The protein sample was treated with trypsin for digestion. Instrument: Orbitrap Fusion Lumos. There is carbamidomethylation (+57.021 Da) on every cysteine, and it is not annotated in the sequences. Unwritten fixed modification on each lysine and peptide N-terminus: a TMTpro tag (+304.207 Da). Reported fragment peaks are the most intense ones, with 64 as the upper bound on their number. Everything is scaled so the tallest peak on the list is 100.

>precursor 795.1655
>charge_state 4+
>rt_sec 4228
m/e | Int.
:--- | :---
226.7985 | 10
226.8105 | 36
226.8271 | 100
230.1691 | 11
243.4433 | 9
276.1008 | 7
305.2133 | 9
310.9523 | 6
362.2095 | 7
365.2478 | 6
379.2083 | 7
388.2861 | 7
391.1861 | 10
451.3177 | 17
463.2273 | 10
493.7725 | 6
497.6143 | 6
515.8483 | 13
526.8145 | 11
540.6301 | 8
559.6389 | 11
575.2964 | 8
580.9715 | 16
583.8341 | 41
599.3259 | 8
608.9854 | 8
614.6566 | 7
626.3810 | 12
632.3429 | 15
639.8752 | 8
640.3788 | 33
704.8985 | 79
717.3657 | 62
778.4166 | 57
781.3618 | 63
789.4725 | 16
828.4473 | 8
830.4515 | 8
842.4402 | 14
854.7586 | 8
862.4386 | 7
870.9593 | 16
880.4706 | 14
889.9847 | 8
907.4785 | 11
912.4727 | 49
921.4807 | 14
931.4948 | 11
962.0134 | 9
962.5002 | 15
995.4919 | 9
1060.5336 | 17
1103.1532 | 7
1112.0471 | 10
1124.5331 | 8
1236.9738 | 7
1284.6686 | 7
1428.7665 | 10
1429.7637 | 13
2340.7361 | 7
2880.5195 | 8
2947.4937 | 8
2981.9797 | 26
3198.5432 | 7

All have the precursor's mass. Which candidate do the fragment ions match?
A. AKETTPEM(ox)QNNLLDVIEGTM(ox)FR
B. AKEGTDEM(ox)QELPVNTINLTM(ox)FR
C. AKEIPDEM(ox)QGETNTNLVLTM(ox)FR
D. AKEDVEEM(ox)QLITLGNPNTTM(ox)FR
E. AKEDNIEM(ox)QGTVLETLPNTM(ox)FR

Result: E, AKEDNIEM(ox)QGTVLETLPNTM(ox)FR. Matches (b and y ions) = 0 for A, 0 for B, 0 for C, 1 for D and 12 for E.

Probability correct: 99%
Fragment ions: 276.1008 internal M(ox)Q | 305.2133 intact tag | 391.1861 y6(2+) | 526.8145 b4(2+) | 583.8341 b5(2+) | 640.3788 b6(2+) | 704.8985 b7(2+) | 717.3657 y6-CH4SO | 778.4166 b8(2+) | 781.3618 y6 | 830.4515 y7-CH4SO | 842.4402 b9(2+) | 862.4386 b10-NH3(2+) | 870.9593 b10(2+) | 912.4727 b11-H2O(2+) | 921.4807 b11(2+) | 931.4948 y8-CH4SO | 962.0134 b12-H2O(2+) | 962.5002 b12-NH3(2+) | 995.4919 y8 | 1060.5336 y9-CH4SO | 1124.5331 y9